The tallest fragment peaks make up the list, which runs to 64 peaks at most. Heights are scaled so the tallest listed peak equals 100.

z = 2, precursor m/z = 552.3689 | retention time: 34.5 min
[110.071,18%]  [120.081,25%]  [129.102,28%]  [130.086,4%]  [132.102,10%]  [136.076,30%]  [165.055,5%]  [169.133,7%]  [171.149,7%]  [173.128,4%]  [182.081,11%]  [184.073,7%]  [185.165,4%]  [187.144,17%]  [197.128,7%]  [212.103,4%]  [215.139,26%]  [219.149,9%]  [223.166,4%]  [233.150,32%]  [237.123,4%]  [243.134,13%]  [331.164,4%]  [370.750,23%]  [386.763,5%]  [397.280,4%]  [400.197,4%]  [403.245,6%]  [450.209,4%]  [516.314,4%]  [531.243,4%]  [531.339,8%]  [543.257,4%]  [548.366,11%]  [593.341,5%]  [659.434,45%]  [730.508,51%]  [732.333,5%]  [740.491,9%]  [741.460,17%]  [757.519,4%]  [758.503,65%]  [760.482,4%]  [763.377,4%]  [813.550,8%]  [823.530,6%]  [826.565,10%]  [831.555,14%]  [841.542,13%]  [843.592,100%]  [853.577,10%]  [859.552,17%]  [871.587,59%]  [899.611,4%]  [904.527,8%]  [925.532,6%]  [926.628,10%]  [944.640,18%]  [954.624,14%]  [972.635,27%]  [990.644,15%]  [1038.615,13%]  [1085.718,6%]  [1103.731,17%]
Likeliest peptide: FVRKKVITI (99%)
Molecular formula: C53H94N14O11; Monoisotopic mass: 1102.7226 Da; Error: +0.5 ppm; Explained intensity: 59%; Bond coverage: 6 of 8; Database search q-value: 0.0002; Species: Homo sapiens; Observed mass: 1102.723 Da; Residues the ladder does not order: F1-R3
Interpreted peaks: 120.08: imm. F | 132.10: y1 | 215.14: y2-H2O | 219.15: a2 | 233.15: y2 | 370.75: b6-H2O++ | 403.25: b3 | 531.34: b4 | 659.43: b5 | 730.51: a6 | 740.49: b6-H2O | 758.50: b6 | 843.59: a7 | 853.58: b7-H2O | 871.59: b7 | 944.64: a8 | 954.62: b8-H2O | 972.64: b8 | 1103.73: prec

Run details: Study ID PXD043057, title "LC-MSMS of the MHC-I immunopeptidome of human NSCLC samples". Material from Homo sapiens was analysed. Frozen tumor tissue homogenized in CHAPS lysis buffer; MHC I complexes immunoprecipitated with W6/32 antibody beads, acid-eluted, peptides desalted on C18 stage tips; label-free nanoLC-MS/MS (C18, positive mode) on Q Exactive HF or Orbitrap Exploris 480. Experimental condition: material: lung tumor tissue; clinical group: non-small cell lung carcinoma; extract: MHC class I immunoprecipitation (W6/32), eluted peptides. Note that the peptides were measured with no protease digestion.